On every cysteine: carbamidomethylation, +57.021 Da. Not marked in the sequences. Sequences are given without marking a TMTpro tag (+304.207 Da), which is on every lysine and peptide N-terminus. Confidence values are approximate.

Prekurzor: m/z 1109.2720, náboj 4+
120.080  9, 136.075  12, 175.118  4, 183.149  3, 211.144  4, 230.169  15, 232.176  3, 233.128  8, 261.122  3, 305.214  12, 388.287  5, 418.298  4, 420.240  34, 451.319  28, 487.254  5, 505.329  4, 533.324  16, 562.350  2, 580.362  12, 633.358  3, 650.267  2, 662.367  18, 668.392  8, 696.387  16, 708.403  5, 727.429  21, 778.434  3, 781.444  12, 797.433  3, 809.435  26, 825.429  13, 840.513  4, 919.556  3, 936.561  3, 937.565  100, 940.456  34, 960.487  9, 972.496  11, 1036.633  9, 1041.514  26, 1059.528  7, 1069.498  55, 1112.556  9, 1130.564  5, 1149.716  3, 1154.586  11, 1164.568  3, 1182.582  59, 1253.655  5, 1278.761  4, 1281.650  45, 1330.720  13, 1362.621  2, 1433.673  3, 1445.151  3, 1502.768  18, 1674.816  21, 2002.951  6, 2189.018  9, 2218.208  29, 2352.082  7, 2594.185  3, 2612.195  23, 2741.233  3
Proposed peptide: LEDFYSASSELFEPYYGEGGVDGDGDITRPENINAFR
Match confidence: probable
Chemical formula: C191[13C]7H286N46[15N]2O68
Calculated mass: 4433.0573 Da
Precursor mass error: +0.4 ppm
Intensity explained: 32%
Bond coverage: 17 of 36
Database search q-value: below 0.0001
Protein match: Cap-specific mRNA (nucleoside-2'-O-)-methyltransferase 1 (Cmtr1, Q9DBC3)
Protein positions: 309-345
Taxon: Mus musculus
Residues the ladder does not order: E2-D3, S8-E10, L11-F12, P14-Y15, G17-E18, G19-D22, G23-D24, G25-D26, I27-R29, P30-F36
Fragment annotation: 1041.514 is b6-H2O, 809.435 is b4, 2612.195 is y24, 1674.816 is y15, 1502.768 is y13, 662.367 is b3, 1330.720 is y11, 136.075 is immonium Y, 781.444 is a4, 305.214 is whole tag, 972.496 is b5, 960.487 is y8, 1112.556 is b7-H2O, 2189.018 is y21, 120.080 is immonium F, 1059.528 is b6, 2352.082 is y22, 2002.951 is y19, 487.254 is int LFEP, 1130.564 is b7, 175.118 is y1, 418.298 is b1, 1433.673 is b10, 2741.233 is y25, 2594.185 is y24-H2O, 1362.621 is y25-NH3 2+

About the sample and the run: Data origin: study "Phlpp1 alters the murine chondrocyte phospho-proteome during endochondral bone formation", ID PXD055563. The sample material stems from Mus musculus. Sample conditions: material: chondrocytes; extract: total protein (unenriched); fraction: 09. The protease used was trypsin. The instrument was Orbitrap Fusion Lumos.